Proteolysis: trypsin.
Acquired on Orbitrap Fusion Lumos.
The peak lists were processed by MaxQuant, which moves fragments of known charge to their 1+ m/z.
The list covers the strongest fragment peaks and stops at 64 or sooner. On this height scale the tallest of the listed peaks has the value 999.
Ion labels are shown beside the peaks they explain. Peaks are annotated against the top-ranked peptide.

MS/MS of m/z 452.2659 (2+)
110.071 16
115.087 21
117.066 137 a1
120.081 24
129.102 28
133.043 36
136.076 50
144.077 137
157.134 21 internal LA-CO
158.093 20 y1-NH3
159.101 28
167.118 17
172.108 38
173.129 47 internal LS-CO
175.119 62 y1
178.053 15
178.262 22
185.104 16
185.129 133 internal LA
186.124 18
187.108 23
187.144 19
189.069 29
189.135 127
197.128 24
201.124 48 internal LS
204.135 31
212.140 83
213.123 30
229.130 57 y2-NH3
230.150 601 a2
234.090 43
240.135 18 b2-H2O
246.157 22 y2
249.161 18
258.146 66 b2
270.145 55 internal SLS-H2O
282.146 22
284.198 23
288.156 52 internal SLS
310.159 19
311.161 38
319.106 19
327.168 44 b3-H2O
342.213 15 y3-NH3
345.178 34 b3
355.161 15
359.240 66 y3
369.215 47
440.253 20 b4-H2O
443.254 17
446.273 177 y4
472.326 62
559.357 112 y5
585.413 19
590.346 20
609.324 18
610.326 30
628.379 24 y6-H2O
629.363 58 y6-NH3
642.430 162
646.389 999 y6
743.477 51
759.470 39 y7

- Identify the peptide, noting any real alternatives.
  1. [+57.0215]-SLSLSLAR | 0.85